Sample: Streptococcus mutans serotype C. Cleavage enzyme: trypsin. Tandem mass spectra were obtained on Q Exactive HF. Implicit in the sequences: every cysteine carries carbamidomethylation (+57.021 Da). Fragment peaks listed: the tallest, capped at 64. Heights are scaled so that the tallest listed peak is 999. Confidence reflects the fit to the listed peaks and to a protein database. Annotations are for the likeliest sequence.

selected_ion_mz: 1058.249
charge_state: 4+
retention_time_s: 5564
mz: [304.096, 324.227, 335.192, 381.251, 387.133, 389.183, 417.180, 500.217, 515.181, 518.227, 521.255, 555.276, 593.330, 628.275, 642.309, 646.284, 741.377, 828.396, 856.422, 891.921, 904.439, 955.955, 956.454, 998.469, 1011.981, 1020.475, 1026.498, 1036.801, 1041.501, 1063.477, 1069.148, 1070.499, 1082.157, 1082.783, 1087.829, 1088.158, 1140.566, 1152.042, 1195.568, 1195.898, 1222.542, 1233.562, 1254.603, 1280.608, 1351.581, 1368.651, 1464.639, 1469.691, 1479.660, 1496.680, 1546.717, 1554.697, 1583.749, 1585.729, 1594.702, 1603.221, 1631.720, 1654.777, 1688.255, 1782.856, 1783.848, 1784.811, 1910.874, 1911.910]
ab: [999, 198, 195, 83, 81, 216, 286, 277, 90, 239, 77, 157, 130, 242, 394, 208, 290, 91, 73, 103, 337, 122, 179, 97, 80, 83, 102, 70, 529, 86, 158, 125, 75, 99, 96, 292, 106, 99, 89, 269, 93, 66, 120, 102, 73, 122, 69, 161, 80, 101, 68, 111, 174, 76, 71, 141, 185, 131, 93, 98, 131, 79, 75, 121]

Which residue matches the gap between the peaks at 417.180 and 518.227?
Subtraction gives 101.047, which matches the residue mass of threonine (T) (101.048).

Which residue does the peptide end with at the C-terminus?
Lysine, written K.

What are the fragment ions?
y3 +STK	335.192
y5 +GY	555.276
y6 +S	642.309
y7 +V	741.377
y8 +Y	904.439
y9 +H	1041.501
y9^2+	521.255
y10 +V	1140.566
y11 +N	1254.603
y12 +N	1368.651
y13 +T	1469.691
y14 +N	1583.749
y15 +A	1654.777
y17^2+ +GA	891.921
y19^2+ +GA	955.955
y20^2+ +E	1020.475
y28^2+	1496.680
y31^3+ +GPD	1087.829
y34^3+ +PIL	1195.568
b3 +DMG	304.096
b4 +L	417.180
b5 +T	518.227
b6 +Q	646.284
b8 +PI	856.422
y34-H2O^2+	1783.848
b5-H2O	500.217
b6-H2O	628.275
a4	389.183
internal PIL	324.227
internal PILG	381.251
internal PILGPD	593.330
y19^2+ isotope	956.454
y31^3+ isotope	1088.158
y34^3+ isotope	1195.898

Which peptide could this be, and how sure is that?
1. DMGLTQPILGPDGFNDEKYVEGAGAANTNNVHYVSGYSTK: 99%

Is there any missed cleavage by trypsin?
Missed cleavages: 1; C-terminal to K18.

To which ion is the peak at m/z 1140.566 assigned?
The ion y10 gives the peak at m/z 1140.566; it corresponds to the last 10 residues (VHYVSGYSTK), charge 1+.

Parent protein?
ABC transporter substrate-binding protein (IGS65_000420, A0AAX1K2I9), residues 254 to 293.